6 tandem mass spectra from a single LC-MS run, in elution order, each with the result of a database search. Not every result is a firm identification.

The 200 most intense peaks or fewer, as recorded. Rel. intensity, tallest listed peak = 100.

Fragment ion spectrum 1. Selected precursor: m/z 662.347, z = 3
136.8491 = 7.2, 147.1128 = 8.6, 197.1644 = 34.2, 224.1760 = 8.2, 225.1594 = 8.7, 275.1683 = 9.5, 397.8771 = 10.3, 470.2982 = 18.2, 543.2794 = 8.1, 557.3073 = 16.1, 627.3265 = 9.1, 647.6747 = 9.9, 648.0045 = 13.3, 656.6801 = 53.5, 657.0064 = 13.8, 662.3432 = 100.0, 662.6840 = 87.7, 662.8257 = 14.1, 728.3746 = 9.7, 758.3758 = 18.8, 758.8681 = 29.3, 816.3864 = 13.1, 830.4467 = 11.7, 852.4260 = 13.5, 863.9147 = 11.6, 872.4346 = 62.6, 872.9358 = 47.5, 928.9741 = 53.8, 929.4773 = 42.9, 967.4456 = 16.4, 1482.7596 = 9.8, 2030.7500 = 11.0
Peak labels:
147.1128 → y(1) +K
275.1683 → y(2) +Q
557.3073 → y(5) +PAN
830.4467 → y(8) +TAT
967.4456 → y(9) +D(+21.98)
758.3758 → y(14)(2+)
872.4346 → y(16)(2+) +LD
928.9741 → y(17)(2+) +L
470.2982 → b(4)
863.9147 → y(16)-NH3(2+)
224.1760 → b(2)-H2O
225.1594 → b(2)-NH3
656.6801 → parent-NH3(3+)
872.9358 → y(16)(2+) isotope
929.4773 → y(17)(2+) isotope
Match: KLLDGTYKVDTATPANQK with a sodium ion in place of a proton (+21.982 Da) (unlocalised)
ID confidence: tentative, 40%

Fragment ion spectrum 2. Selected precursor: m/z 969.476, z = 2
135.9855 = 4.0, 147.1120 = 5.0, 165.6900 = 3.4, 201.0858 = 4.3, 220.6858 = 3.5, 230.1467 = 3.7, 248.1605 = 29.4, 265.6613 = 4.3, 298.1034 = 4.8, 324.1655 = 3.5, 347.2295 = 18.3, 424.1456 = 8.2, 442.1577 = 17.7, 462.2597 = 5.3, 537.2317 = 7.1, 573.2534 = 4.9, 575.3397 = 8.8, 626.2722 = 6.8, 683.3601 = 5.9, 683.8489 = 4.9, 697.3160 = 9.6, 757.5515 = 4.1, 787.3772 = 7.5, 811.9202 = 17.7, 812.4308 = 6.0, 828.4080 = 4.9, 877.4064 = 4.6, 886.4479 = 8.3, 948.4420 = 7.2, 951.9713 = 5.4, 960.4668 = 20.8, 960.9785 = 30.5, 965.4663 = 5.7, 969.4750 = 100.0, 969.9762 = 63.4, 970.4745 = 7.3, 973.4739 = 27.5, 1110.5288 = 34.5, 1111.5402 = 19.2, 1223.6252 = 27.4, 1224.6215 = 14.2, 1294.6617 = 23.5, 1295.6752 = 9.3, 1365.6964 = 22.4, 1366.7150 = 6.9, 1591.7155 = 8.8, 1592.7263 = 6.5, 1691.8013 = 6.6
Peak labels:
147.1120 → y(1) +K
248.1605 → y(2) +T
347.2295 → y(3) +V
462.2597 → y(4) +D
575.3397 → y(5) +L
787.3772 → y(7) +N(-17.03)D
886.4479 → y(8) +V
973.4739 → y(9) +S
1110.5288 → y(10) +H
1223.6252 → y(11) +L
1294.6617 → y(12) +A
1365.6964 → y(13) +A
683.3601 → y(13)(2+)
811.9202 → y(16)(2+) +GSI
201.0858 → b(2) +EA
573.2534 → b(6)
828.4080 → b(9) +AAL
965.4663 → b(10) +H
1591.7155 → b(16)
230.1467 → y(2)-H2O
298.1034 → b(3)-H2O
442.1577 → b(5)-H2O
626.2722 → b(7)-H2O
697.3160 → b(8)-H2O
960.4668 → parent-H2O(2+)
969.4750 → parent(2+)
324.1655 → int. HSV
969.9762 → parent(2+) isotope
970.4745 → parent(2+) 2nd isotope
1111.5402 → y(10) isotope
1224.6215 → y(11) isotope
1295.6752 → y(12) isotope
1592.7263 → b(16) isotope
Match: EADGSIAALHSVN(-17.03)DLDVTK
ID confidence: leaning, 75%

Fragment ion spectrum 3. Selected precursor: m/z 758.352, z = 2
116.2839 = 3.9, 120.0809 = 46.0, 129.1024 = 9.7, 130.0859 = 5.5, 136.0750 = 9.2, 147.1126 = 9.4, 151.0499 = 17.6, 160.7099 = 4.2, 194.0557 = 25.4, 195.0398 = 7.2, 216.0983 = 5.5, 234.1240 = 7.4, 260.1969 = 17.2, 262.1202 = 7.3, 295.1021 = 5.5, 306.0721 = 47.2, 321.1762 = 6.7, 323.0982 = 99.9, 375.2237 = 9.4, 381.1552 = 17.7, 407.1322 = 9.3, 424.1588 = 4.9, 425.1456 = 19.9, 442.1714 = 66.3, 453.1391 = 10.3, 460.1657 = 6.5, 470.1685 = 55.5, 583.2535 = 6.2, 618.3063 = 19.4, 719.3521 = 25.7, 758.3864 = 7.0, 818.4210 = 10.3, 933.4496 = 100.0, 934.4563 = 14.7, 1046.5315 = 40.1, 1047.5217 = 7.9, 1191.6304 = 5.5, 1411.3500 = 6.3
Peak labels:
147.1126 → y(1) +K
260.1969 → y(2) +L
375.2237 → y(3) +D
618.3063 → y(5) +NE
719.3521 → y(6) +T
818.4210 → y(7) +V
933.4496 → y(8) +D
1046.5315 → y(9) +I
323.0982 → b(3) +NGE(+21.98)
470.1685 → b(4) +F
583.2535 → b(5) +I
129.1024 → y(1)-H2O
130.0859 → y(1)-NH3
306.0721 → b(3)-NH3
453.1391 → b(4)-NH3
295.1021 → a(3)
442.1714 → a(4)
216.0983 → int. TN
460.1657 → int. TNED
120.0809 → F immonium
934.4563 → y(8) isotope
Match: NGEFIDVTNEDLK and a sodium ion in place of a proton (+21.982 Da), position not fixed by the fragments
ID confidence: fairly confident, 90%
Species: Bacillus subtilis

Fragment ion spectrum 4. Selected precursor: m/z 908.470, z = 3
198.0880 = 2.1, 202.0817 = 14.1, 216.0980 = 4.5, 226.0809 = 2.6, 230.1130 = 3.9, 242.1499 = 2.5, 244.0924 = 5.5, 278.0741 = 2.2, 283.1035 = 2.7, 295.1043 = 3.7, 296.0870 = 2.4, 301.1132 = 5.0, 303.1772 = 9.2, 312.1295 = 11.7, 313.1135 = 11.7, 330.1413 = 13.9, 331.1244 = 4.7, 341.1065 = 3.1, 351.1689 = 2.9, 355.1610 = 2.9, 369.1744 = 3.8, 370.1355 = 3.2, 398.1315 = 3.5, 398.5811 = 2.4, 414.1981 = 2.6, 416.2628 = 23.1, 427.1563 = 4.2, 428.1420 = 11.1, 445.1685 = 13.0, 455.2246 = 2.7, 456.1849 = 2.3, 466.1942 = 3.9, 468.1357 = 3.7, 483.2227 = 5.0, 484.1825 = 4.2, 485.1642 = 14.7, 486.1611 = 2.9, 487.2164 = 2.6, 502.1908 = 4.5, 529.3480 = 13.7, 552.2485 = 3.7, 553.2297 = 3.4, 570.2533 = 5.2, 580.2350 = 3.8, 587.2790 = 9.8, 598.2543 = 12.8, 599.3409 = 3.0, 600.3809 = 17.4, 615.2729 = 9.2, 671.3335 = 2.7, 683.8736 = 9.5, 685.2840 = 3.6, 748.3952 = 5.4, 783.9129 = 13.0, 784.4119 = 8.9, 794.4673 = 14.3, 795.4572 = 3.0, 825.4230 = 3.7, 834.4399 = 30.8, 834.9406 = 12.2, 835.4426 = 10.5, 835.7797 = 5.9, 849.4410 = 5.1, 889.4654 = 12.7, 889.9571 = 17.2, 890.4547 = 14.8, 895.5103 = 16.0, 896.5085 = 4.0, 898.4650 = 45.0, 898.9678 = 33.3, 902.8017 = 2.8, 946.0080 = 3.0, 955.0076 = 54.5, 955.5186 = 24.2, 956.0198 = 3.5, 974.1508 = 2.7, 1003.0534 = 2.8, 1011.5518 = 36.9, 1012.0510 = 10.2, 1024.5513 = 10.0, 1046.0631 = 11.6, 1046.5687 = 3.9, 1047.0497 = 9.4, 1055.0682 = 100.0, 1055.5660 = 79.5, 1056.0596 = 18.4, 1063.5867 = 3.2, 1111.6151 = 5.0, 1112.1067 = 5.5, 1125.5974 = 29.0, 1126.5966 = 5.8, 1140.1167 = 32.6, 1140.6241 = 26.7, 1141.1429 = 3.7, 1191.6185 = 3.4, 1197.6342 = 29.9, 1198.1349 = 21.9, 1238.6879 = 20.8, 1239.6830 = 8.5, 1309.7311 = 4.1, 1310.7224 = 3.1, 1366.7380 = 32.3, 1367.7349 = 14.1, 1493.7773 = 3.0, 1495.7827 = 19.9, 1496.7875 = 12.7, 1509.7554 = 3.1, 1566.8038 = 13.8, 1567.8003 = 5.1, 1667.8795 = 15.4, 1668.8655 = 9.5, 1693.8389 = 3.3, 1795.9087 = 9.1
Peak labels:
303.1772 → y(2) +QR
416.2628 → y(3) +L
529.3480 → y(4) +I
600.3809 → y(5) +A
794.4673 → y(6) +H(+57.02)
895.5103 → y(7) +T
1024.5513 → y(8) +E
1125.5974 → y(9) +T
1238.6879 → y(10) +L
1309.7311 → y(11) +A
1366.7380 → y(12) +G
683.8736 → y(12)(2+)
1495.7827 → y(13) +E
748.3952 → y(13)(2+)
1566.8038 → y(14) +A
783.9129 → y(14)(2+)
1667.8795 → y(15) +T
834.4399 → y(15)(2+)
1795.9087 → y(16) +Q
898.4650 → y(16)(2+)
955.0076 → y(17)(2+) +I
1011.5518 → y(18)(2+) +L
1055.0682 → y(19)(2+) +S
1111.6151 → y(20)(2+) +I
1140.1167 → y(21)(2+) +G
1197.6342 → y(22)(2+) +D
202.0817 → b(2) +NS
330.1413 → b(3) +Q
445.1685 → b(4) +D
502.1908 → b(5) +G
615.2729 → b(6) +I
825.4230 → y(15)-H2O(2+)
889.4654 → y(16)-H2O(2+)
889.9571 → y(16)-NH3(2+)
946.0080 → y(17)-H2O(2+)
1003.0534 → y(18)-NH3(2+)
1046.0631 → y(19)-H2O(2+)
312.1295 → b(3)-H2O
313.1135 → b(3)-NH3
427.1563 → b(4)-H2O
428.1420 → b(4)-NH3
484.1825 → b(5)-H2O
485.1642 → b(5)-NH3
598.2543 → b(6)-NH3
685.2840 → b(7)-NH3
587.2790 → a(6)
902.8017 → parent-NH3(3+)
198.0880 → int. SQ-H2O
216.0980 → int. SQ
230.1130 → int. QT
242.1499 → int. IQ
244.0924 → int. QD
301.1132 → int. QDG
331.1244 → int. SQD
414.1981 → int. QDGI
784.4119 → y(14)(2+) isotope
834.9406 → y(15)(2+) isotope
835.4426 → y(15)(2+) 2nd isotope
890.4547 → y(16)-NH3(2+) isotope
896.5085 → y(7) isotope
898.9678 → y(16)(2+) isotope
1012.0510 → y(18)(2+) isotope
1046.5687 → y(19)-H2O(2+) isotope
1055.5660 → y(19)(2+) isotope
1056.0596 → y(19)(2+) 2nd isotope
1126.5966 → y(9) isotope
1140.6241 → y(21)(2+) isotope
1198.1349 → y(22)(2+) isotope
1239.6830 → y(10) isotope
1367.7349 → y(12) isotope
1496.7875 → y(13) isotope
1567.8003 → y(14) isotope
Match: NSQDGISLIQTAEGALTETH(+57.02)AILQR
ID confidence: fairly confident, 90%
Modifications: carbamidomethylation on H20
Molecular formula: C114H191N35O42
Theoretical neutral mass: 2722.3886 Da
Explained intensity: 87%
Cleavages seen: 22 of 24
Species: Bacillus subtilis
Order not fixed by the main ion series: N1-S2, Q24-R25

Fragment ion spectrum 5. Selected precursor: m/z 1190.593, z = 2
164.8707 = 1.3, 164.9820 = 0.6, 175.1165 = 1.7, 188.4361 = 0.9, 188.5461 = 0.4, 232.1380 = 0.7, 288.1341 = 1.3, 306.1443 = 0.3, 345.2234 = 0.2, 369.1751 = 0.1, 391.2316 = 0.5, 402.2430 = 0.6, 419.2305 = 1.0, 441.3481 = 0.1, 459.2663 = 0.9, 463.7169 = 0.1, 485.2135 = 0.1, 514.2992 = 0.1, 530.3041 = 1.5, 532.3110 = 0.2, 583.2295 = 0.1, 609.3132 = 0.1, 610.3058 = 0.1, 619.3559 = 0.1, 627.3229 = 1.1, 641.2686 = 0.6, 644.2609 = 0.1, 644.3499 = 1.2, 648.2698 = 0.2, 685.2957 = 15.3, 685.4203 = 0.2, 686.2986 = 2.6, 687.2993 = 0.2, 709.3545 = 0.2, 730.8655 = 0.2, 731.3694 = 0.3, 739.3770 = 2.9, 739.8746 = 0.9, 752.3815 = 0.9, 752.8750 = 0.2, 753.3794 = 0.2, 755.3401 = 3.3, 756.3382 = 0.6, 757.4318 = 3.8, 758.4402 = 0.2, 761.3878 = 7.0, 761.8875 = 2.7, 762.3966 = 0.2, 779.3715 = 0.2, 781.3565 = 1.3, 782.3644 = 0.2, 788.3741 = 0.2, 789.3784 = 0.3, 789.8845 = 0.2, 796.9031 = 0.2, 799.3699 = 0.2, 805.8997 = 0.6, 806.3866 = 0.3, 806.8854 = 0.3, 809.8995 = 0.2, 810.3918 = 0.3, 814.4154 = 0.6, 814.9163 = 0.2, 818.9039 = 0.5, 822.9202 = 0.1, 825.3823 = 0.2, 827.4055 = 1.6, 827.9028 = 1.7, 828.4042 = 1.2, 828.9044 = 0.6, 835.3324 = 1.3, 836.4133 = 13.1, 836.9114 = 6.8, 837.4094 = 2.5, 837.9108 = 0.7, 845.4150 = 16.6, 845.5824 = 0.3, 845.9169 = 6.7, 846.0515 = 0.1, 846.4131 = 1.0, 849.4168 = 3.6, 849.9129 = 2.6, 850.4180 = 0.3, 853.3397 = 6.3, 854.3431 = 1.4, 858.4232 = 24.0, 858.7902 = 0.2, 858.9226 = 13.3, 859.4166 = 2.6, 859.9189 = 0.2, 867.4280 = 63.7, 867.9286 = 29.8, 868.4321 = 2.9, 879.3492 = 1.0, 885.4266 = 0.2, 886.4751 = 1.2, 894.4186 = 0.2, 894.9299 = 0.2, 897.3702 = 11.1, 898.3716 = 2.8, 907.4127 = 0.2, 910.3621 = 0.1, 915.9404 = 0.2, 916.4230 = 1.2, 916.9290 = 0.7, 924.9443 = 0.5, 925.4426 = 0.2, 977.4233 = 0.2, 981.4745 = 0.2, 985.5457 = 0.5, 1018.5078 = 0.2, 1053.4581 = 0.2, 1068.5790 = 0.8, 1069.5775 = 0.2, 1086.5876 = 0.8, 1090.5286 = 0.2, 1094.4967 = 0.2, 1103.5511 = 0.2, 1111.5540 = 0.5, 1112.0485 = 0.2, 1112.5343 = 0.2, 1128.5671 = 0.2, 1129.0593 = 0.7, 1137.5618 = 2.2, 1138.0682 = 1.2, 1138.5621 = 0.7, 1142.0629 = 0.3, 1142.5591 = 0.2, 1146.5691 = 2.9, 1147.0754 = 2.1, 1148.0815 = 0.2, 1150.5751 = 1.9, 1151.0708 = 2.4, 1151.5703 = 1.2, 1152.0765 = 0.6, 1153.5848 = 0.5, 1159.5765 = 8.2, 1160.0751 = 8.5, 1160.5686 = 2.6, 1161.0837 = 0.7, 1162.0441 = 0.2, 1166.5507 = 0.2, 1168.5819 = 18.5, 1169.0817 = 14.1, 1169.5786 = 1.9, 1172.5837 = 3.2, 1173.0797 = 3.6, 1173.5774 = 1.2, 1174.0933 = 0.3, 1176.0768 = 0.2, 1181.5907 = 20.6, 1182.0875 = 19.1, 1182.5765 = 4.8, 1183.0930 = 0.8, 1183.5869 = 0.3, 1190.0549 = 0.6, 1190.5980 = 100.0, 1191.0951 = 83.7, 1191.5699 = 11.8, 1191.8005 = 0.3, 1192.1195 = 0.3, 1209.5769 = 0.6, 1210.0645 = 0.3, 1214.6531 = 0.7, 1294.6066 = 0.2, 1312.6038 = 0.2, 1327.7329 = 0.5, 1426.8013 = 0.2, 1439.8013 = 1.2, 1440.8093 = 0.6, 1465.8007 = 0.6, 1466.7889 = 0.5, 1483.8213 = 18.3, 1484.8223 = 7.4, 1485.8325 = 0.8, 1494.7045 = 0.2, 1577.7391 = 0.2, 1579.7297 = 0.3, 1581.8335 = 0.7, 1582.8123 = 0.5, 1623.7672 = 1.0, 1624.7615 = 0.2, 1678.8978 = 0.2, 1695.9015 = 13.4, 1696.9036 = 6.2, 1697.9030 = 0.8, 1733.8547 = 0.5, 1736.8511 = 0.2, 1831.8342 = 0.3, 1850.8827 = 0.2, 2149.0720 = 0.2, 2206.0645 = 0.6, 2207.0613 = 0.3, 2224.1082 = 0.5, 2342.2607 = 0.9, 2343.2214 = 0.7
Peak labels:
175.1165 → y(1) +R
232.1380 → y(2) +G
345.2234 → y(3) +I
402.2430 → y(4) +G
459.2663 → y(5) +G
530.3041 → y(6) +A
644.3499 → y(7) +N
757.4318 → y(8) +I
886.4751 → y(9) +E
985.5457 → y(10) +V
1086.5876 → y(11) +T
1214.6531 → y(12) +Q
1327.7329 → y(13) +I
1426.8013 → y(14) +V
1483.8213 → y(15) +G
1695.9015 → y(17) +PD
924.9443 → y(18)(2+) +D(+37.95)
981.4745 → y(19)(2+) +I
1111.5540 → y(21)(2+) +FI
306.1443 → b(3) +GTF
419.2305 → b(4) +I
532.3110 → b(5) +I
685.2957 → b(6) +D(+37.95)
897.3702 → b(8) +PD
1053.4581 → b(10) +GV
1166.5507 → b(11) +I
1294.6066 → b(12) +Q
1494.7045 → b(14) +TV
1623.7672 → b(15) +E
1736.8511 → b(16) +I
1850.8827 → b(17) +N
2149.0720 → b(21)
2206.0645 → b(22) +G
627.3229 → y(7)-NH3
1068.5790 → y(11)-H2O
1465.8007 → y(15)-H2O
1581.8335 → y(16)-NH3
1678.8978 → y(17)-NH3
1831.8342 → y(18)-NH3
915.9404 → y(18)-H2O(2+)
916.4230 → y(18)-NH3(2+)
1153.5848 → y(22)-NH3(2+)
288.1341 → b(3)-H2O
514.2992 → b(5)-H2O
879.3492 → b(8)-H2O
391.2316 → a(4)
1181.5907 → parent-H2O(2+)
1190.5980 → parent(2+)
369.1751 → int. PDGV
686.2986 → b(6) isotope
687.2993 → b(6) 2nd isotope
758.4402 → y(8) isotope
898.3716 → b(8) isotope
916.9290 → y(18)-NH3(2+) isotope
925.4426 → y(18)(2+) isotope
1069.5775 → y(11)-H2O isotope
1112.0485 → y(21)(2+) isotope
1182.0875 → parent-H2O(2+) isotope
1191.0951 → parent(2+) isotope
1484.8223 → y(15) isotope
1485.8325 → y(15) 2nd isotope
1624.7615 → b(15) isotope
1696.9036 → y(17) isotope
1697.9030 → y(17) 2nd isotope
2207.0613 → b(22) isotope
Match: GTFIIDPDGVIQTVEINAGGIGR, carrying a calcium ion in place of two protons (+37.947 Da) at an undetermined site
ID confidence: fairly confident, 90%
Species: Bacillus subtilis

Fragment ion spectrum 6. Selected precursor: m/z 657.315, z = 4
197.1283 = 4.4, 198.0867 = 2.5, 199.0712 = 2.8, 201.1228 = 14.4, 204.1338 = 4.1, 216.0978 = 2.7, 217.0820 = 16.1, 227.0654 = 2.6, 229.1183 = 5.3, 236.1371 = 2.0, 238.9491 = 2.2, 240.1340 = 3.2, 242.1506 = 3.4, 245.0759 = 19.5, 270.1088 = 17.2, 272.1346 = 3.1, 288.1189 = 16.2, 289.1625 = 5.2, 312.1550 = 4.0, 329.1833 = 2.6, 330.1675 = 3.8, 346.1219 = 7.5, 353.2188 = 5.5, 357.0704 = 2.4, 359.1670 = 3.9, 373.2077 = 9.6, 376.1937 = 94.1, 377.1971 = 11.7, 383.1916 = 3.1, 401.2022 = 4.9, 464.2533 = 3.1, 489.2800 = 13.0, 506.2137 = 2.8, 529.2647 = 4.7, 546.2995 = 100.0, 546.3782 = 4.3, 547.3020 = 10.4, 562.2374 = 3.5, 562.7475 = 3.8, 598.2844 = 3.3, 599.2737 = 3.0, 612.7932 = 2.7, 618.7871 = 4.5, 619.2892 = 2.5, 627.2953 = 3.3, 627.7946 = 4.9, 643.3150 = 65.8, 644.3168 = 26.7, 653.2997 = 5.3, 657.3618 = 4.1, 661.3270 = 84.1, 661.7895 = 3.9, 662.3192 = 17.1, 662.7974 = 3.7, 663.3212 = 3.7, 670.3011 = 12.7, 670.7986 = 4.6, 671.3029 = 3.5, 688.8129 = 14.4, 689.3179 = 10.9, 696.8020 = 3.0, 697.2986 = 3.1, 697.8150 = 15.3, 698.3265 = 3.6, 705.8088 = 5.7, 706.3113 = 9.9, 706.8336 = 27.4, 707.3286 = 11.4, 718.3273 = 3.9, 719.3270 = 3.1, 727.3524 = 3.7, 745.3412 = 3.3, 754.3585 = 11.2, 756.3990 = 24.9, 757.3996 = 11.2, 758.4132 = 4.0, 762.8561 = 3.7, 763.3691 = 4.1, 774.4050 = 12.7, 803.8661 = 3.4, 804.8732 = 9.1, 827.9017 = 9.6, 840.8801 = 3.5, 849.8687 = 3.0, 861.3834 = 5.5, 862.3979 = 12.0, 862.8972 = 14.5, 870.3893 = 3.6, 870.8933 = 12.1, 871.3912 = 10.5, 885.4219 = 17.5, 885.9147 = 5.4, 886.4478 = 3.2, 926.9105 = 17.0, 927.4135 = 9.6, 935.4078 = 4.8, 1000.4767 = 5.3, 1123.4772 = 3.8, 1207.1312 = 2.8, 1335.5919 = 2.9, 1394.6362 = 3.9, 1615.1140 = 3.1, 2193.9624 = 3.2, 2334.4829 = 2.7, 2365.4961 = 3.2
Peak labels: no assignments
Match: not identified

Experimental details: Species in the dataset: Escherichia coli and Bacillus subtilis subsp. subtilis 6051-HGW. Sample conditions: strain: ATCC 6051; material: cells; medium: Bacillus minimal medium with glucose; treatment: glucose-2-13C labeling; dose: 0% 13C2 glucose (natural abundance). Digested with trypsin. Spectra were recorded on Q Exactive Plus using HCD fragmentation.